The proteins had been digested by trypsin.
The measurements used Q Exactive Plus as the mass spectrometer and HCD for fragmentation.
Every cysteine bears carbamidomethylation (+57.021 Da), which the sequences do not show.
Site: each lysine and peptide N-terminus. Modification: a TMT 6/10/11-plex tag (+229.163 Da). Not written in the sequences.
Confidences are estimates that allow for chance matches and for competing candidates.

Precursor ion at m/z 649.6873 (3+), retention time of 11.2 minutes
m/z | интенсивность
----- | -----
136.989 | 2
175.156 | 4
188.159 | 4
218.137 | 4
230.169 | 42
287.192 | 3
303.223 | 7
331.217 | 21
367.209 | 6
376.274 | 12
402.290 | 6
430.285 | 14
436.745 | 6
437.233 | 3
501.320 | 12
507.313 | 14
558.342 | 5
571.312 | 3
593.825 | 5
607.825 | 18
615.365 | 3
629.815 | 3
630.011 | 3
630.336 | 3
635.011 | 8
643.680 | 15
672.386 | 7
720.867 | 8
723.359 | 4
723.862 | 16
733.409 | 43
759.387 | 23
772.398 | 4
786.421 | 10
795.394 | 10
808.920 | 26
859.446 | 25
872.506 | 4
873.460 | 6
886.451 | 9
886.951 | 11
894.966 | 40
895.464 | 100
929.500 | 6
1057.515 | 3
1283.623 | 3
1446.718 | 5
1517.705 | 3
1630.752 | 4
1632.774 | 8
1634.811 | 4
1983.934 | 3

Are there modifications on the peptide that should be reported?
Modifications to report: none.

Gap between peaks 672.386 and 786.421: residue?
The peaks are 114.035 apart, matching asparagine (N) with residue mass 114.043.

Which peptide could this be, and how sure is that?
TVAGGGNSQGRPEMK (secure)

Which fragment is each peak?
376.274 -> y1+; 507.313 -> y2+; 733.409 -> y4+; 367.209 -> y4++; 1446.718 -> y12+; 723.862 -> y12++; 759.387 -> y13++; 808.920 -> y14++; 331.217 -> b1+; 430.285 -> b2+; 501.320 -> b3+; 558.342 -> b4+; 615.365 -> b5+; 672.386 -> b6+; 786.421 -> b7+; 873.460 -> b8+; 607.825 -> b11++; 720.867 -> b13++; 436.745 -> y5-NH3++; 929.500 -> y6-NH3+; 629.815 -> y9-NH3++; 303.223 -> a1+; 402.290 -> a2+; 643.680 -> precursor-H2O+++; 230.169 -> whole tag

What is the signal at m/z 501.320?
The ion b3+ gives the peak at m/z 501.320; it corresponds to the first 3 residues (TVA), charge 1+.

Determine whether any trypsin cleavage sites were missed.
No.

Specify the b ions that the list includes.
b1, b2, b3, b4, b5, b6, b7, b8, b11 and b13.

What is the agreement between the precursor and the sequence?
-0.4 ppm, based on a calculated m/z of 649.6876.